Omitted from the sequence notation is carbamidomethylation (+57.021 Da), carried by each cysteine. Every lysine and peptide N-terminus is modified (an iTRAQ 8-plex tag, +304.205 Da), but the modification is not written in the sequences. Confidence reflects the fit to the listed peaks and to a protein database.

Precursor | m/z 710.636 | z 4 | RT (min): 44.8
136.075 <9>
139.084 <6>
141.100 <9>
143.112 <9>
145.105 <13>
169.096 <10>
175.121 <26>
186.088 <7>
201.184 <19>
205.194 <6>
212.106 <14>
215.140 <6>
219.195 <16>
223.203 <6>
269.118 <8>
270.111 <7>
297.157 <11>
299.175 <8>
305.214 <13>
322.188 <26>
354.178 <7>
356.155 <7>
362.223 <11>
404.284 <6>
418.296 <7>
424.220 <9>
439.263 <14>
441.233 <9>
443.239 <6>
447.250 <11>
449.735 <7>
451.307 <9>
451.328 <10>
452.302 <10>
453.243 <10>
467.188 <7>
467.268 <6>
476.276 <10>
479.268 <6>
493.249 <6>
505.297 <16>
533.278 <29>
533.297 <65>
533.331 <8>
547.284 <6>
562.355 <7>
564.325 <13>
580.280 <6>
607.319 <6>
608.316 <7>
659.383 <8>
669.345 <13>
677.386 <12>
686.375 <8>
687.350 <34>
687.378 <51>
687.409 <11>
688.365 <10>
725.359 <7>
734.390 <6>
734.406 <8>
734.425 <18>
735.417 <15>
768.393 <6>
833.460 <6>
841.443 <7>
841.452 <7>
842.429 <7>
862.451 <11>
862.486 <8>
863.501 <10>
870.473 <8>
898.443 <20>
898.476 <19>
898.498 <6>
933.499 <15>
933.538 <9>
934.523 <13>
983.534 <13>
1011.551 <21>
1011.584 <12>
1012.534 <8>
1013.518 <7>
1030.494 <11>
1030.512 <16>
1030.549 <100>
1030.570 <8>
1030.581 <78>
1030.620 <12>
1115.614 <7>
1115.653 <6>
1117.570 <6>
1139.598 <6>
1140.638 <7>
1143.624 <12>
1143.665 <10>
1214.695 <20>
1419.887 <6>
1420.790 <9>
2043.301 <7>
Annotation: b4 (533.297), b6 (687.378), y1 (175.121), y2 (322.188), b10 (1011.551), y11 (1214.695), b9 (898.476), y6 (734.425), y8 (933.499), intact tag (305.214), y5 (677.386), PAQ internal (297.157), b3 (476.276), PGGLQ internal (453.243), y10 (1143.665), y5-H2O (659.383), y9 (1030.570), a9 (870.473), y7 (862.486), b8 (841.443), PAQG internal (354.178), y4-NH3 (547.284), b11 (1139.598), y8(2+) (467.268)
Peptide matches:
1. GGGGPGPGGLQSGQTIALPAQGLIEFR, probability 99%
Chemical formula: C118[13C]7H203N36[15N]O38; Calculated mass: 2838.5295 Da; Intensity explained: 30%; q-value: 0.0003; Protein's organism: Felis catus

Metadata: Sampled organism(s): Felis catus. Experimental condition: time: 7 days post-infection. Proteins were subjected to digestion with trypsin. The peptides were measured on TripleTOF 5600.